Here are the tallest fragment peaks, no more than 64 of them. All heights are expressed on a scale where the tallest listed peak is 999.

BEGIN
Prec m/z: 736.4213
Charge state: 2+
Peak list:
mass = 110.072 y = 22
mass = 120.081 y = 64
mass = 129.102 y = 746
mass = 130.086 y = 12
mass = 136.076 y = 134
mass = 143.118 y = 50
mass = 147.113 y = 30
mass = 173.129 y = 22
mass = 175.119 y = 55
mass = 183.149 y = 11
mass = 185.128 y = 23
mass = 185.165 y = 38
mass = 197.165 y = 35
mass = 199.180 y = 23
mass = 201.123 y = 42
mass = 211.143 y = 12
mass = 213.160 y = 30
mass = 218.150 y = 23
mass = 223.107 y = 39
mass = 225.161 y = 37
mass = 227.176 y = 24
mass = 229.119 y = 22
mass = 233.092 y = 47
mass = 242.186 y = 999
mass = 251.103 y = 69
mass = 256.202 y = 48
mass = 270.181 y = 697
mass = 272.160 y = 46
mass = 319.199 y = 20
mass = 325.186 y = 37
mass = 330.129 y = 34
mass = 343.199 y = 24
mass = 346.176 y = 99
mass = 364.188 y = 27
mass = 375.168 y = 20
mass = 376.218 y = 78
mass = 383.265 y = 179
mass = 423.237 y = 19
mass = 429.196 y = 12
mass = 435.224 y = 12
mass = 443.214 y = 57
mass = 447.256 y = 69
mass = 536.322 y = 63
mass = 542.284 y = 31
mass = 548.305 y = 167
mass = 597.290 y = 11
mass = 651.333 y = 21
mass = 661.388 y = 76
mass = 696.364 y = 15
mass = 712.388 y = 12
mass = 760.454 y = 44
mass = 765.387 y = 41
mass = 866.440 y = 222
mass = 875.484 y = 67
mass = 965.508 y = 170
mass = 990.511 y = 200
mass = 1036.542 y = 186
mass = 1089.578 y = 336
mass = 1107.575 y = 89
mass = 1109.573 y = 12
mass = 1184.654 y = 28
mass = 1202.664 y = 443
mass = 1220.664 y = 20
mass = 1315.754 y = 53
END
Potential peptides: {"(+57.02)-VLIVDDVITAGTAK": "leaning"}
Peak assignments:
129.102,a1
130.086,y1-NH3
147.113,y1
185.165,internal IV-CO
199.180,internal LI-CO
201.123,y2-NH3
213.160,internal IV
218.150,y2
227.176,internal LI
242.186,a2
270.181,b2
319.199,y3
330.129,internal VDD
343.199,internal ITAG
376.218,y4
383.265,b3
429.196,internal VDDV
443.214,internal IVDD
447.256,y5
548.305,y6
661.388,y7
712.388,b6
760.454,y8
875.484,y9
990.511,y10
1089.578,y11
1184.654,y12-H2O
1202.664,y12
1315.754,y13

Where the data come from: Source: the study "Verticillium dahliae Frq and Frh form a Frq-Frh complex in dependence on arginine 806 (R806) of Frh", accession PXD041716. The sample comes from Verticillium dahliae JR2. Sample conditions: strain: JR2; material: mycelium; medium: simulated xylem medium; time: 2 days; extract: GFP pull-down eluate. The peptides result from digestion with trypsin. Run on Q Exactive HF. Peaks come from MaxQuant's processed lists, in which most multiply charged fragments are given as 1+.